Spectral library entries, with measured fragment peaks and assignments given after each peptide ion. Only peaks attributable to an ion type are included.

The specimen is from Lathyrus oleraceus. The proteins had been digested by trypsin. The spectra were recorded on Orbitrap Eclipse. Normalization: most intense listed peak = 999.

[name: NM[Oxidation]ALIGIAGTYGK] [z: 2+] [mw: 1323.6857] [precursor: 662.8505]
# mass, int, assignment
129.1020, 60, y1-18
130.0860, 23, y1-17
136.0754, 49, Imm-Y
147.1127, 36, y1
186.1236, 25, y2-18
191.0846, 22, internal-M[Oxidation]A-28
198.0874, 89, b2-64
204.1344, 104, y2
219.0804, 32, internal-M[Oxidation]A
245.0594, 73, b2-17
262.0858, 724, b2
269.1249, 122, b3-64
284.1967, 14, internal-LIG
299.1723, 14, internal-GIAG
305.1290, 17, a3
315.1121, 32, b3-18
316.0966, 95, b3-17
332.1642, 48, internal-M[Oxidation]AL
333.1234, 701, b3
355.2356, 36, internal-ALIG
367.1983, 162, y3
382.2095, 39, b4-64
418.2127, 97, a4
429.1815, 68, b4-17
446.2078, 303, b4
468.2464, 85, y4
495.2932, 40, b5-64
507.2543, 29, y5-18
525.2676, 221, y5
531.2982, 23, a5
542.2666, 20, b5-17
559.2930, 31, b5
578.2938, 35, y6-18
596.3049, 348, y6
599.2859, 25, b6-17
616.3142, 25, b6
709.3882, 120, y7
729.3928, 14, b7
748.3984, 51, y8-18
766.4102, 999, y8
861.4838, 44, y9-18
879.4940, 762, y9
974.5646, 19, y10-18
992.5767, 368, y10
1045.6050, 29, y11-18
1063.6150, 443, y11
$$$$
Estimated probability: 99%

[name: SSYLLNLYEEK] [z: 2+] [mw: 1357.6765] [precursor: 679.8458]
# mass, int, assignment
102.0546, 18, Imm-E
129.1016, 54, y1-18
130.0856, 30, y1-17
136.0752, 999, Imm-Y
147.0760, 95, a2
147.1125, 65, y1
157.0605, 12, b2-18
175.0710, 56, b2
200.1387, 34, internal-LN-28
223.1075, 51, internal-SY-28
228.1341, 84, internal-LN
249.1597, 214, internal-YL-28
251.1033, 32, internal-SY
258.1449, 87, y2-18
265.1177, 14, internal-YE-28
276.1555, 112, y2
277.1548, 110, internal-YL
293.1130, 68, internal-YE
310.1396, 15, a3
320.1242, 615, b3-18
338.1349, 242, b3
341.2187, 96, internal-LLN
346.1755, 23, internal-SYL-18
364.1872, 32, internal-SYL
387.1881, 146, y3-18
391.1977, 63, internal-NLY
405.1992, 150, y3
406.1975, 47, internal-LYE
422.1576, 31, internal-YEE
423.2240, 54, a4
433.2091, 52, b4-18
451.2194, 113, b4
454.3033, 23, internal-LLNL
477.2689, 11, internal-SYLL
504.2810, 35, internal-YLLN
520.2410, 45, internal-NLYE
535.2397, 14, internal-LYEE
536.3096, 20, a5
546.2921, 21, b5-18
564.2990, 18, b5
568.2620, 322, y4
592.8157, 11, y9^2
661.3235, 12, b6-17
670.8460, 21, precursor-18^2
777.3736, 15, y6-18
778.3635, 73, y6-17
791.4254, 13, b7
795.3890, 669, y6
890.4622, 26, y7-18
891.4492, 32, y7-17
908.4727, 965, y7
1004.5280, 11, y8-17
1021.5554, 513, y8
1184.6201, 140, y9
$$$$
Estimated probability: 99%

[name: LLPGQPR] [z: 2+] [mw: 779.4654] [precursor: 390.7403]
# mass, int, assignment
84.0442, 78, Imm-Q-17
86.0962, 719, Imm-L/I
101.0708, 32, Imm-Q
127.0864, 19, internal-PG-28
155.0813, 39, internal-PG
158.0925, 13, y1-17
175.1189, 56, y1
199.1804, 425, a2
226.1185, 29, internal-QP
227.1756, 54, b2
255.1452, 143, y2-17
269.1434, 18, y5-17^2
272.1715, 116, y2
277.6559, 546, y5^2
283.1400, 108, internal-PGQ
380.1924, 13, internal-PGQP
382.2202, 12, y3-18
383.2059, 12, y3-17
400.2303, 73, y3
440.2252, 22, y4-17
457.2516, 516, y4
537.2782, 57, y5-17
554.3039, 999, y5
$$$$
Estimated probability: 99%